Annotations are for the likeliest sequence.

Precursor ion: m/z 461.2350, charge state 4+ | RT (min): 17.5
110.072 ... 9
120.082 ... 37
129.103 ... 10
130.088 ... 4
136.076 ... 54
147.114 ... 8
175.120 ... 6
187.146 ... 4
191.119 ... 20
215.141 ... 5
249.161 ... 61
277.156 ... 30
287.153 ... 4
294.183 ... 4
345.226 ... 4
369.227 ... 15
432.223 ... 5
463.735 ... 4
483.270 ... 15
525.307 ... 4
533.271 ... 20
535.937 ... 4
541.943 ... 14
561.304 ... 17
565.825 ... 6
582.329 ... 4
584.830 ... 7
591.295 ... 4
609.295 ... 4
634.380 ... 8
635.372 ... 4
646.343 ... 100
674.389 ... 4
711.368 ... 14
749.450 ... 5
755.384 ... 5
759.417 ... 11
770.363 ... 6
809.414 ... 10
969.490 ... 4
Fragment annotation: 147.114 is y1 +K, 294.183 is y2 +F, 770.363 is y6, 463.735 is y8++ +GV, 541.943 is y14+++, 129.103 is y1-H2O, 130.088 is y1-NH3, 277.156 is y2-NH3, 191.119 is a2, 110.072 is imm H, 120.082 is imm F
Best candidate: AFFRPPAEGVDHSHFK (very likely)
Modifications: none
Molecular formula: C86H120N24O22
Calculated monoisotopic mass: 1840.9009 Da
Error: +5.4 ppm
Explained intensity: 27%
Protein match: Cation:proton antiporter (C3Y92_12770, A0A4P6HLM9)
Protein positions: 445-460
Measured neutral mass: 1840.911 Da
Residues whose order the peaks leave open: A1-F2, F3-E8, G9-V10, D11-H14

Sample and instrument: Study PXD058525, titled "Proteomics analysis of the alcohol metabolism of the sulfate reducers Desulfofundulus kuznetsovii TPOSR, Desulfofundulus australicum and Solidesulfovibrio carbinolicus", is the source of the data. Experimental condition: material: cells; genotype: wild type; treatment: electron donor: ethanol; dose: 20 mM; medium: sulfate basal medium with cobalt and vitamin B12; time: mid-exponential phase. Protease used: trypsin. The spectra come from Orbitrap Exploris 480, and fragmentation was by HCD.